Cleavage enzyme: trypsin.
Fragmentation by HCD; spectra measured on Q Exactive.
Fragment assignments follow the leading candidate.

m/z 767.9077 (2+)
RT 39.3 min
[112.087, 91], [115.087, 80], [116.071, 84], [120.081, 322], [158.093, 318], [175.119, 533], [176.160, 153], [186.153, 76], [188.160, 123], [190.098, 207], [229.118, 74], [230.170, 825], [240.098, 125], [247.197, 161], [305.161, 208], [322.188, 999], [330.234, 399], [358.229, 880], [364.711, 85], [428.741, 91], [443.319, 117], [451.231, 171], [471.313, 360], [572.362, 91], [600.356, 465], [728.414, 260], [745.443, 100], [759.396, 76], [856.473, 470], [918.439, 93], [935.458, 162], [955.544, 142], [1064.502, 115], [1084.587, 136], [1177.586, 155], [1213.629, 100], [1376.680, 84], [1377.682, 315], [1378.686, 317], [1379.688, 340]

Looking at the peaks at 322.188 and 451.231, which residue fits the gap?
The gap comes to 129.043. The residue that fits is glutamate (E), residue mass 129.043.

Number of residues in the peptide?
The peptide has 10 residues.

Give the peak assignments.
- y1, 175.119
- y2, 322.188
- y3, 451.231
- y7, 935.458
- y8, 1064.502
- y9, 1177.586
- b1, 358.229
- b2, 471.313
- b3, 600.356
- b4, 728.414
- b5, 856.473
- b6, 955.544
- b7, 1084.587
- b8, 1213.629
- y1-17, 158.093
- y2-17, 305.161
- y7-17, 918.439
- a1, 330.234
- a2, 443.319
- a3, 572.362
- p-17^2, 759.396
- VE internal, 229.118
- Imm-R-17, 112.087
- Imm-F, 120.081
- cleaved tag, 230.170

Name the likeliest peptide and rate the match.
(+229.16)-QLEQQVEEFR, 0.99

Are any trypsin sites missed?
No missed cleavages.

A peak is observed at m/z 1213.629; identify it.
m/z 1213.629 = b8; the first 8 residues (QLEQQVEE), charge 1+.

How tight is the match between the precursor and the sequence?
The m/z should be 767.9068 in theory, so the error is +1.2 ppm.

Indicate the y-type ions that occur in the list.
y1, y2, y3, y7, y8 and y9.